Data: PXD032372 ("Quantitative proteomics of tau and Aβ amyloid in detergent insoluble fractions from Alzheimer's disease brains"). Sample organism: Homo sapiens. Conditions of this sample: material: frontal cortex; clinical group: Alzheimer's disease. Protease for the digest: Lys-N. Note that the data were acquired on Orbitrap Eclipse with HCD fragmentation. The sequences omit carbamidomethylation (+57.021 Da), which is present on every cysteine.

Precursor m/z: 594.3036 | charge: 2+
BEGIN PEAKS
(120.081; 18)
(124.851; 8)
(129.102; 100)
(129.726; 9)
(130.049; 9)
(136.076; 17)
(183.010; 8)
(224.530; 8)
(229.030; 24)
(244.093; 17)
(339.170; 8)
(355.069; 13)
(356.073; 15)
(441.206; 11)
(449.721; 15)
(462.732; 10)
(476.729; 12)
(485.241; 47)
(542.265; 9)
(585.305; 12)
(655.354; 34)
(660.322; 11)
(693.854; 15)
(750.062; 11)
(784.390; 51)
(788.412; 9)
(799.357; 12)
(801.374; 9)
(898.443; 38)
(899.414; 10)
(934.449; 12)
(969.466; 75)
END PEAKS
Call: KNAGGGGLENALS
Posterior probability: 99%
Could also be: n/a
Elemental formula: C48H82N16O19
Error: -1.3 ppm
Explained intensity: 49%
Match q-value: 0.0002
Source protein: Immunity-related GTPase family Q protein (IRGQ, Q8WZA9)
Taxon: Homo sapiens
Order taken from the database: K1-G6, L12-S13
Peak assignments:
mz,ion
485.241,b6
542.265,b7
655.354,b8
784.390,b9
898.443,b10
449.721,b10++
969.466,b11
441.206,b10-NH3++
476.729,b11-NH3++
585.305,precursor-H2O++
244.093,internal EN